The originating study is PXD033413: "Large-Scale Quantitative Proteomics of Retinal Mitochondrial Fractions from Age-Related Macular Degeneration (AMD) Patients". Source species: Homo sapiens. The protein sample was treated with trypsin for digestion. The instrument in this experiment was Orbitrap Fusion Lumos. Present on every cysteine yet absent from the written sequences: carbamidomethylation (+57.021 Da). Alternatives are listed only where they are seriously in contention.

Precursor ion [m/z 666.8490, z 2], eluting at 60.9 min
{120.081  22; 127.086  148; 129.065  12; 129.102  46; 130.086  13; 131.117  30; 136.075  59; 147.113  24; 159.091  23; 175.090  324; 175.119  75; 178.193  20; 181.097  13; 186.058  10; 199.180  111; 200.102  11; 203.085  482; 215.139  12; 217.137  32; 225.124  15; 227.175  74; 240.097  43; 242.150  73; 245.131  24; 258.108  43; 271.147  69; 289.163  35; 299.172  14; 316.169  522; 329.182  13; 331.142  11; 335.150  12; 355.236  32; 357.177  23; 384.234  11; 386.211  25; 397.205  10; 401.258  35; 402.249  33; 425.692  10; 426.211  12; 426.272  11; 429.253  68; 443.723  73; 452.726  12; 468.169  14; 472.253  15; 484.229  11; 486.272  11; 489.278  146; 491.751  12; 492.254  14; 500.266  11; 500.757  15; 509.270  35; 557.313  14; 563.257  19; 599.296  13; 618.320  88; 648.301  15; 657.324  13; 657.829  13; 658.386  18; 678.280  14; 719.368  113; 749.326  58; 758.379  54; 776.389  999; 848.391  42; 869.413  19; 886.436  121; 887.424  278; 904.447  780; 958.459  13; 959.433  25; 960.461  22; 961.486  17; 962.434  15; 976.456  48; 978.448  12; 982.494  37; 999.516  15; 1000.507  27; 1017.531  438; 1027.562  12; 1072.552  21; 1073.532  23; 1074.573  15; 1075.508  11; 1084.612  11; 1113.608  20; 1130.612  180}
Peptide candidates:
  AMLLQGTESLNR (confidence 0.99)
Elemental formula: C55H97N17O19S; Error: -2.5 ppm; Matched intensity: 80%; Cleavages seen: 10 of 11; Taxon: Homo sapiens; Neutral mass: 1331.683 Da; Order taken from the database: A1-M2
Matched peaks: 175.12 y1, 289.16 y2, 402.25 y3, 489.28 y4, 618.32 y5, 719.37 y6, 776.39 y7, 904.45 y8, 452.73 y8^2+, 1017.53 y9, 509.27 y9^2+, 1130.61 y10, 203.09 b2, 316.17 b3, 429.25 b4, 557.31 b5, 384.23 y3-H2O, 472.25 y4-NH3, 758.38 y7-H2O, 886.44 y8-H2O, 887.42 y8-NH3, 443.72 y8-H2O^2+, 999.52 y9-H2O, 1000.51 y9-NH3, 500.27 y9-H2O^2+, 500.76 y9-NH3^2+, 175.09 a2, 401.26 a4, 199.18 int(LL-CO), 217.14 int(ML-CO), 227.18 int(LL), 242.15 int(LQ), 245.13 int(ML), 299.17 int(LQG), 355.24 int(LLQ), 486.27 int(MLLQ)